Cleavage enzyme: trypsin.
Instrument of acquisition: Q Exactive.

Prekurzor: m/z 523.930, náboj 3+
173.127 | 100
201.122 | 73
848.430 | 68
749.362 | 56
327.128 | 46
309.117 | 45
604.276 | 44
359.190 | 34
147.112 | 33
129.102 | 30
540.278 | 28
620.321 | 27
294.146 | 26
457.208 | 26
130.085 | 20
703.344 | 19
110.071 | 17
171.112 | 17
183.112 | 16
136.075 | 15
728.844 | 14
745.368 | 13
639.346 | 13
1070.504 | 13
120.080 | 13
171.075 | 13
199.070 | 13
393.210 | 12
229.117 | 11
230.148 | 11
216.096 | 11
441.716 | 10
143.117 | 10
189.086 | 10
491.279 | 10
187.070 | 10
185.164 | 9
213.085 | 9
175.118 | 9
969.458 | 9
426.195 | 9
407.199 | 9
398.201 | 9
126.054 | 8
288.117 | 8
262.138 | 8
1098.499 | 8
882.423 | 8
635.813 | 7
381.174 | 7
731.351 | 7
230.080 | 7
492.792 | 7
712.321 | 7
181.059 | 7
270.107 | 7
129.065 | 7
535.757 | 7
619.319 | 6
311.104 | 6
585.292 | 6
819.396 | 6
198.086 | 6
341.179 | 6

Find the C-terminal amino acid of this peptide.
The residue is lysine (K).

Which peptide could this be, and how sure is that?
1. LGETVTSHGSIEPDK - confident, 99%

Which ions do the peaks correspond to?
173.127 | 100 ?
201.122 | 73 ?
848.430 | 68 ?
749.362 | 56 ?
327.128 | 46 ?
309.117 | 45 ?
604.276 | 44 ?
359.190 | 34 y3
147.112 | 33 y1
129.102 | 30 y1-H2O
540.278 | 28 ?
620.321 | 27 ?
294.146 | 26 ?
457.208 | 26 ?
130.085 | 20 y1-NH3
703.344 | 19 ?
110.071 | 17 imm(H)
171.112 | 17 b2
183.112 | 16 ?
136.075 | 15 ?
728.844 | 14 y14^2
745.368 | 13 y7
639.346 | 13 ?
1070.504 | 13 y10
120.080 | 13 ?
171.075 | 13 ?
199.070 | 13 ?
393.210 | 12 ?
229.117 | 11 ?
230.148 | 11 ?
216.096 | 11 ?
441.716 | 10 b9^2
143.117 | 10 a2
189.086 | 10 ?
491.279 | 10 ?
187.070 | 10 ?
185.164 | 9 ?
213.085 | 9 ?
175.118 | 9 ?
969.458 | 9 b10
426.195 | 9 ?
407.199 | 9 ?
398.201 | 9 ?
126.054 | 8 ?
288.117 | 8 internal GET
262.138 | 8 y2
1098.499 | 8 ?
882.423 | 8 b9
635.813 | 7 y12^2
381.174 | 7 ?
731.351 | 7 ?
230.080 | 7 ?
492.792 | 7 ?
712.321 | 7 ?
181.059 | 7 ?
270.107 | 7 internal GET-H2O
129.065 | 7 ?
535.757 | 7 y10^2
619.319 | 6 ?
311.104 | 6 ?
585.292 | 6 y11^2
819.396 | 6 ?
198.086 | 6 ?
341.179 | 6 y3-H2O